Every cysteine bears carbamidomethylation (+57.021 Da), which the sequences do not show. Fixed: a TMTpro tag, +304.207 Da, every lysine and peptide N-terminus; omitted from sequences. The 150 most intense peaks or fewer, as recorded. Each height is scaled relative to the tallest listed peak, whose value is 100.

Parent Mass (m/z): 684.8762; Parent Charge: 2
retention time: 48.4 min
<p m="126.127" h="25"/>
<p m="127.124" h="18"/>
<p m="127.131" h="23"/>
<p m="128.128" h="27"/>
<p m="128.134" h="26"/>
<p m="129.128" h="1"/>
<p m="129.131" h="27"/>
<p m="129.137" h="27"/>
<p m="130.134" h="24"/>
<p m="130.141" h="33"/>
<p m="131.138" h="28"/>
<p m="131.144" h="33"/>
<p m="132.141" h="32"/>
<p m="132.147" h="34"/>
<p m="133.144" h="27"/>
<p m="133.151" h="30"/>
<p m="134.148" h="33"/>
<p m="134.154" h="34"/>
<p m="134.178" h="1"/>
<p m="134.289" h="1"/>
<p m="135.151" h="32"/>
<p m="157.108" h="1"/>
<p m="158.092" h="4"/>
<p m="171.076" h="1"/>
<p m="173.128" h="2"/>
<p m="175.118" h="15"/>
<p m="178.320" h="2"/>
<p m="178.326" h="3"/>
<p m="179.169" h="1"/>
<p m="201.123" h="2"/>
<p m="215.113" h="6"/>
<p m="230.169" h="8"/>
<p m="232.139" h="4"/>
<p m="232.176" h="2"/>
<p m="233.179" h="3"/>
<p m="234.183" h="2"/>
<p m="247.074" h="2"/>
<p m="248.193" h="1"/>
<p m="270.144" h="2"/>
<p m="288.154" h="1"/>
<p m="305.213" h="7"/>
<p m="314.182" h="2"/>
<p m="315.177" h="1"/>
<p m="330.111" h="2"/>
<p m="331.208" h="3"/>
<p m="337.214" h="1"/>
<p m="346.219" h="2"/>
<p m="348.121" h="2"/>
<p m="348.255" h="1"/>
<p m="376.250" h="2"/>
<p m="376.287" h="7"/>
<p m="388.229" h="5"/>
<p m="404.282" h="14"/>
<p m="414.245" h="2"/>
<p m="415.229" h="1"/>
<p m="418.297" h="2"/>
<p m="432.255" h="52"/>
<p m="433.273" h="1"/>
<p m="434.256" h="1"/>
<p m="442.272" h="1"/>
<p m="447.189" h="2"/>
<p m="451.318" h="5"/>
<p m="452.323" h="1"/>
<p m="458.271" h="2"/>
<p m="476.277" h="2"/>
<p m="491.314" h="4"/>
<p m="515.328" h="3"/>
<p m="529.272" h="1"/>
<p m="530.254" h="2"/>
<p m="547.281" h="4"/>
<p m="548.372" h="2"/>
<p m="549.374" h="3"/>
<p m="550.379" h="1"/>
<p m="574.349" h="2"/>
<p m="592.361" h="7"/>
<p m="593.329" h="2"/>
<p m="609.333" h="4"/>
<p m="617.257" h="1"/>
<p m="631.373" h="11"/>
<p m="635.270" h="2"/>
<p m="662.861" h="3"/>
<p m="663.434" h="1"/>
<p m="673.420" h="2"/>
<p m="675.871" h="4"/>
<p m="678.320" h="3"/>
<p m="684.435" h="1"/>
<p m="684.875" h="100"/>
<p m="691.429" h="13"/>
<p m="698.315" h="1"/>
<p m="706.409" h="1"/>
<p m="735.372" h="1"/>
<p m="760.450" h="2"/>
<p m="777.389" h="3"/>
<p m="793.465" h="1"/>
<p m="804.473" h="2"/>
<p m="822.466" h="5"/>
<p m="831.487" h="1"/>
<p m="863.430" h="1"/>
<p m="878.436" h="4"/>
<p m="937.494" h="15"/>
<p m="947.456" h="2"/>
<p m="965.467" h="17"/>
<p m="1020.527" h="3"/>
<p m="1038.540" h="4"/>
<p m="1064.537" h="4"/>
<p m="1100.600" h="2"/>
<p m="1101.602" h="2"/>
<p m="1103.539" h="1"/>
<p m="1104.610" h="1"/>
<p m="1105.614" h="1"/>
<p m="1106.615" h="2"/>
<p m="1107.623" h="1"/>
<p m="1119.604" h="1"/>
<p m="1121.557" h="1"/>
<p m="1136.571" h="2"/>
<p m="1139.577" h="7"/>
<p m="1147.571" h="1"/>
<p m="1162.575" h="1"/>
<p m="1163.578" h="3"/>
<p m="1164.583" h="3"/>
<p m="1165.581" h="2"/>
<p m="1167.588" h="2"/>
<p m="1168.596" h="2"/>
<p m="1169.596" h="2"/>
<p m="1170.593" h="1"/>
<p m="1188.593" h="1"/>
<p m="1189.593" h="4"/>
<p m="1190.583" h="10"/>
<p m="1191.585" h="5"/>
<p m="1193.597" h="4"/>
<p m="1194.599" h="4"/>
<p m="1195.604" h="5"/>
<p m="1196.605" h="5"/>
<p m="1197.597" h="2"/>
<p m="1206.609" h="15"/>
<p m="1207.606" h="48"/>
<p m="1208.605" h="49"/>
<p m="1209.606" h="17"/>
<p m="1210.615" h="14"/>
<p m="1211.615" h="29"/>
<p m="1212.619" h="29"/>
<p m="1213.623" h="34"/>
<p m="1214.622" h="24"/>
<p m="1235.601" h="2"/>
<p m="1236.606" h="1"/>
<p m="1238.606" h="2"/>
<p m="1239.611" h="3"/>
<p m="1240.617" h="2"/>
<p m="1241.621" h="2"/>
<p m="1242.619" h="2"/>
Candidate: VSTVMDTVGR
Reliability: 0.99
Modified residues: only the fixed ones | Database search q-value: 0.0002 | From protein: Complex I assembly factor ACAD9, mitochondrial (ACAD9, Q9H845) | Species: Homo sapiens | Precursor neutral mass: 1367.738 Da | Residues the ladder does not order: none
Interpreted peaks:
  175.118 y1
  232.139 y2
  331.208 y3
  432.255 y4
  547.281 y5
  678.320 y6
  777.389 y7
  878.436 y8
  965.467 y9
  404.282 b1
  491.314 b2
  592.361 b3
  691.429 b4
  822.466 b5
  937.494 b6
  1038.540 b7
  157.108 y1-H2O
  158.092 y1-NH3
  215.113 y2-NH3
  314.182 y3-NH3
  414.245 y4-H2O
  415.229 y4-NH3
  529.272 y5-H2O
  530.254 y5-NH3
  947.456 y9-H2O
  574.349 b3-H2O
  673.420 b4-H2O
  1020.527 b7-H2O
  1119.604 b8-H2O
  376.287 a1
  663.434 a4
  675.871 precursor-H2O 2+
  684.875 precursor 2+
  270.144 int STV-H2O
  288.154 int STV
  330.111 int MDT-H2O
  348.121 int MDT
  447.189 int TVMD
  305.213 cleaved tag
  126.127 reporter ion
  127.124 reporter ion
  127.131 reporter ion
  128.128 reporter ion
  128.134 reporter ion
  129.128 reporter ion
  129.131 reporter ion
  129.137 reporter ion
  130.134 reporter ion
  130.141 reporter ion
  131.138 reporter ion
  131.144 reporter ion
  132.141 reporter ion
  132.147 reporter ion
  133.144 reporter ion
  133.151 reporter ion
  134.148 reporter ion
  134.154 reporter ion
  135.151 reporter ion

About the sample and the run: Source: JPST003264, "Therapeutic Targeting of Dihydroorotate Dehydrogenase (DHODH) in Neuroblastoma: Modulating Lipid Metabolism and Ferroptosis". Source species: Homo sapiens. Conditions of this sample: strain: SK-N-BE(2)C; material: cells; medium: DMEM with 10% fetal bovine serum; mixed conditions: Regorafenib vs DMSO vehicle, DHODH shRNA knockdown vs LacZ control; fraction: fraction 7. Proteins were digested with trypsin. Instrument and fragmentation method: Orbitrap Fusion Lumos, HCD.